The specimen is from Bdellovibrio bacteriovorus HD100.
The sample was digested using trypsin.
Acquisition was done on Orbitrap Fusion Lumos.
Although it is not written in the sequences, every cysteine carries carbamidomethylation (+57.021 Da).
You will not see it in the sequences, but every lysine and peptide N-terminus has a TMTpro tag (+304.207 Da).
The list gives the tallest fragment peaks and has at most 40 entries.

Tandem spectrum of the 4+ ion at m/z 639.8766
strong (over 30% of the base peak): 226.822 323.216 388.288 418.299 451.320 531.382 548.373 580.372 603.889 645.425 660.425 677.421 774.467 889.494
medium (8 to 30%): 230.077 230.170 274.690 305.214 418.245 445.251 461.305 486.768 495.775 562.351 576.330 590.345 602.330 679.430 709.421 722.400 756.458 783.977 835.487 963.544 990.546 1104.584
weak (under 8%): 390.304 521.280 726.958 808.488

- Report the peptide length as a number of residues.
  The peptide has 14 residues.

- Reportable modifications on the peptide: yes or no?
  No.

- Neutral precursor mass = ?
  First m/z − 1.00728, then × 4: 2555.477 Da.

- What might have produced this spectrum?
  LLENDTNVFKEPPK (prob. 0.99)

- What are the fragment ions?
  internal ND (230.08), y2 2+ (274.69), cleaved tag (305.21), y3 2+ (323.22), a1 (390.30), b1 (418.30), y1 (451.32), b2 (531.38), y2 (548.37), internal KE (562.35), y5 2+ (603.89), y3 (645.43), b3 (660.43), y6 2+ (677.42), internal FKE (709.42), y7 2+ (726.96), b4-H2O (756.46), b4 (774.47), y8 2+ (783.98), internal VFKE (808.49), b5 (889.49), b6 (990.55), b7 (1104.58)

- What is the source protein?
  Outer membrane beta-barrel domain-containing protein (Bd3598, Q6MHF1), residues 54 to 67.

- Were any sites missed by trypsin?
  The chain stayed uncut after K10, which makes 1.

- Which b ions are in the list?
  b1, b2, b3, b4, b5, b6 and b7.

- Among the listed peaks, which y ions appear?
  y1, y2, y3, y5, y6, y7 and y8.